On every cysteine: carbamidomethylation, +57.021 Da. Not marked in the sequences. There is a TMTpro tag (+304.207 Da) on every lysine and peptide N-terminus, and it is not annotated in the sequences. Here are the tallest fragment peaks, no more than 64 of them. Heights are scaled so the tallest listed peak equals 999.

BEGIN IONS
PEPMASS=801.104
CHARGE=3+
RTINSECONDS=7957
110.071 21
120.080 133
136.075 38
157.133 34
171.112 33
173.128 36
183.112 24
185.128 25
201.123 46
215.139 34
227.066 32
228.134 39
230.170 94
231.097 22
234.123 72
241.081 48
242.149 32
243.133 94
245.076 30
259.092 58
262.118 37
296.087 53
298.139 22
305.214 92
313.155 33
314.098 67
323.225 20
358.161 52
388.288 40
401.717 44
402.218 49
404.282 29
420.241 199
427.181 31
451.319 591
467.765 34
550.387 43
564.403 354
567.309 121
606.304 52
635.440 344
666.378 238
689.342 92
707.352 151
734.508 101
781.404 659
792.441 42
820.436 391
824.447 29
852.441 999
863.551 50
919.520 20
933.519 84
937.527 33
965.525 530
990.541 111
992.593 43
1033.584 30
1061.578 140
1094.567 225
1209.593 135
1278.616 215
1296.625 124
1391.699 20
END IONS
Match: DFVDALEDSLEEVALK
How sure: 0.99
Modified residues: only the fixed ones; Formula: C95[13C]14H175N19[15N]4O36; Calculated monoisotopic mass: 2400.2921 Da; Protein match: Pre-B-cell leukemia transcription factor-interacting protein 1 (Pbxip1, Q3TVI8); Residues: 654-669; Neutral mass: 2400.290 Da
Matched peaks:
120.080 Imm-F
157.133 int(AL-28)
171.112 int(VA)
173.128 int(SL-28)
183.112 int(SL-18)
185.128 int(AL)
201.123 int(SL)
215.139 int(LE-28)
227.066 int(ED-18)
231.097 int(EE-28)
241.081 int(EE-18)
243.133 int(LE)
245.076 int(ED)
259.092 int(EE)
305.214 whole tag
358.161 int(LED)
420.241 b1
451.319 y1
564.403 y2
567.309 b2
635.440 y3
666.378 b3
734.508 y4
781.404 b4
824.447 a5
852.441 b5
863.551 y5
937.527 a6
965.525 b6
992.593 y6
1094.567 b7
1209.593 b8
1278.616 b9-18
1296.625 b9
1391.699 b10-18

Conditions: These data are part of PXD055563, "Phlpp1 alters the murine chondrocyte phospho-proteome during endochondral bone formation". The sample is from Mus musculus. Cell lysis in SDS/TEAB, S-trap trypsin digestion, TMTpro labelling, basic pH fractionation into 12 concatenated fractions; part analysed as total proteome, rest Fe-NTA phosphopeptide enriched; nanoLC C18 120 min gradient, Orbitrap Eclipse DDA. Conditions of this sample: material: chondrocytes; extract: total protein (unenriched); fraction: 08. Proteins were cut into peptides with trypsin.